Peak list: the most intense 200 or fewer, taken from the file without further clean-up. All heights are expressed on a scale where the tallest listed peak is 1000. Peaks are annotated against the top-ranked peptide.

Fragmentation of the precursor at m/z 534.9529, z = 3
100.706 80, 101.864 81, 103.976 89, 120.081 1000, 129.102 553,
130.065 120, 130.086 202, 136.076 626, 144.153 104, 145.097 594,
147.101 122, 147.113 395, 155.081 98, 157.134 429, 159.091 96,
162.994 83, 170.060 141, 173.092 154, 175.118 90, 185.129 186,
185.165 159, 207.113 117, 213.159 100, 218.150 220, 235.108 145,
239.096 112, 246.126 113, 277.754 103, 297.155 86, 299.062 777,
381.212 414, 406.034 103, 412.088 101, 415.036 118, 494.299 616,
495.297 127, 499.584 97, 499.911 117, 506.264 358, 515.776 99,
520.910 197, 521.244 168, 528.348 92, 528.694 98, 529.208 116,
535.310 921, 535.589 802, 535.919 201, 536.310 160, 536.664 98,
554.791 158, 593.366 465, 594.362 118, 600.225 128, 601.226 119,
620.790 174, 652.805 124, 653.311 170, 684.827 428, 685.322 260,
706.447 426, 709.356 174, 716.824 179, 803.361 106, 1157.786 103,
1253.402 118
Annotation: 147.113 [y1 +K], 218.150 [y2 +A], 381.212 [y3 +Y], 494.299 [y4 +L], 593.366 [y5 +V], 706.447 [y6 +I], 235.108 [b2 +FS], 600.225 [b5 +YSD], 129.102 [y1-H2O], 130.086 [y1-NH3], 207.113 [a2], 120.081 [imm. F], 136.076 [imm. Y], 495.297 [y4 13C]
Top candidate: FSYSDPSIIVLYAK
Estimated probability: 0.99
Precursor error: +1.7 ppm
Intensity explained: 35%
Measured neutral mass: 1601.837 Da
Residues the ladder does not order: F1-S2, Y3-D5, P6-I8

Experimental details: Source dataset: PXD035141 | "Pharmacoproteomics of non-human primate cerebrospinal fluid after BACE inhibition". The biological source of the sample is Macaca mulatta. Pharmacoproteomics of rhesus macaque cerebrospinal fluid after a single oral dose of the BACE inhibitor MBI-4 or vehicle, to find in vivo BACE1 substrates. CSF was sampled before dosing and at 12 and 24 h after dosing, with three animals per dose level. Digested with trypsin. Spectra were recorded on Q Exactive using HCD fragmentation.